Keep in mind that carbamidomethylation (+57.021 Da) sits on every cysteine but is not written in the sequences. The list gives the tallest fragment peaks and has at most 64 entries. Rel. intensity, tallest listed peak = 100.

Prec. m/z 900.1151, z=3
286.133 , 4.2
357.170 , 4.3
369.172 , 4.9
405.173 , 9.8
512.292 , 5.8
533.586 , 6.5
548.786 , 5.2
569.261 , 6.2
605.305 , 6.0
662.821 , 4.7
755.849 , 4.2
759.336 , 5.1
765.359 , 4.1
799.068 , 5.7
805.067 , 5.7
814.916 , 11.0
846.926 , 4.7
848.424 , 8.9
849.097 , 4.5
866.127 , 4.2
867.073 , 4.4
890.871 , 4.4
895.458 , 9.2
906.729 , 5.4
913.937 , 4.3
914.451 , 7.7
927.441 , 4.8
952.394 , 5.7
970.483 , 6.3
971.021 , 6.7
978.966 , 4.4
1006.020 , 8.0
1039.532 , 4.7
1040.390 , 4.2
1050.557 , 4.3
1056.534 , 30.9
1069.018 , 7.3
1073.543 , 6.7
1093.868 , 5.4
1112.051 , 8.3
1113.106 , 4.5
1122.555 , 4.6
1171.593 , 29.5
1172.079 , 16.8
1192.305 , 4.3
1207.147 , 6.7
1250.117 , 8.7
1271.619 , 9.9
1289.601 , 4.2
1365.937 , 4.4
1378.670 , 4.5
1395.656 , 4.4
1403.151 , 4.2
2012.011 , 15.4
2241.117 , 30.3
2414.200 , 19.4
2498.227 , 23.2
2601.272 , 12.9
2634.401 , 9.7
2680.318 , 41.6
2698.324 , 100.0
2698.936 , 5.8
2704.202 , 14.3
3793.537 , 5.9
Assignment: VGEATETALTCLVEKMNVFDTELK (90%)
PTMs: only the fixed ones; Calculated monoisotopic mass: 2697.3241 Da; Intensity explained: 39%; Bonds covered: 9 of 23
Fragment assignments: 357.170 -> b4 | 569.261 -> b6-H2O | 605.305 -> y5 | 805.067 -> y21 3+ | 913.937 -> y15 2+ | 970.483 -> y16 2+ | 1006.020 -> y17 2+ | 1056.534 -> y18 2+ | 1112.051 -> y19-H2O 2+ | 1171.593 -> y20 2+ | 1271.619 -> y22 2+ | 2241.117 -> y19 | 2698.324 -> precursor

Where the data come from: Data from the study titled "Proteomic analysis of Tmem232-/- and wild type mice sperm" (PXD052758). The sample under study is from Mus musculus. Recorded for this sample: material: sperm from caudal epididymis; time: 8 weeks old; multiplexed genotypes: Tmem232 knockout and wild type. The protease used was trypsin. Recorded on timsTOF Pro. Where isotope peaks gave a fragment's charge, it was converted to its singly charged m/z.